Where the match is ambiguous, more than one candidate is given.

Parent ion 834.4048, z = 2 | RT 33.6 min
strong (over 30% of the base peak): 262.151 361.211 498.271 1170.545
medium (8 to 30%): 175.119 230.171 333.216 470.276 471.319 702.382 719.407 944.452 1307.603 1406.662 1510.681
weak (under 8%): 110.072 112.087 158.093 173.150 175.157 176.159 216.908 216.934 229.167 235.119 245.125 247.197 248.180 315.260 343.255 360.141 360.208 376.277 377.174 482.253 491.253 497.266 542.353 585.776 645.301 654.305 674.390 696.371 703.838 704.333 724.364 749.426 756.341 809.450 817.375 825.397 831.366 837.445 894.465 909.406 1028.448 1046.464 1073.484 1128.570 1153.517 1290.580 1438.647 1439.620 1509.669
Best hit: (+229.16)-MHPELGSFYDSR
Match probability: 99%
Error: -1.5 ppm
Backbone bonds with an ion: 11 of 11
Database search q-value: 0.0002
Precursor neutral mass: 1666.795 Da
Order taken from the database: none
Fragment assignments: 175.119 is y1; 262.151 is y2; 377.174 is y3; 831.366 is y7; 944.452 is y8; 1073.484 is y9; 1170.545 is y10; 585.776 is y10 2+; 1307.603 is y11; 654.305 is y11 2+; 361.211 is b1; 498.271 is b2; 724.364 is b4; 837.445 is b5; 894.465 is b6; 491.253 is b7 2+; 1128.570 is b8; 1406.662 is b10; 703.838 is b10 2+; 158.093 is y1-NH3; 245.125 is y2-NH3; 756.341 is y6-H2O; 1153.517 is y10-NH3; 1290.580 is y11-NH3; 645.301 is y11-H2O 2+; 482.253 is b7-H2O 2+; 333.216 is a1; 470.276 is a2; 696.371 is a4; 809.450 is a5; 825.397 is p-H2O 2+; 235.119 is internal-HP; 110.072 is Imm-H; 112.087 is Imm-R-NH3; 230.171 is whole tag; 704.333 is b10 2+ M+1

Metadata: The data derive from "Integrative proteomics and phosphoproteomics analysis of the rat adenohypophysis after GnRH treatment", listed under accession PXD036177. Material from Rattus norvegicus was analysed. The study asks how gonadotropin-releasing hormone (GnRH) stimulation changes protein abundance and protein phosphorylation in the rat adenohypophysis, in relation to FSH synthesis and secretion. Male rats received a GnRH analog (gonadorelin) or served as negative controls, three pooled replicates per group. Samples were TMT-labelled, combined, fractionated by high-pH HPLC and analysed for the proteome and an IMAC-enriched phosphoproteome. Proteins were cut into peptides with trypsin. For these measurements the instrument was Q Exactive HF and fragmentation was done by HCD.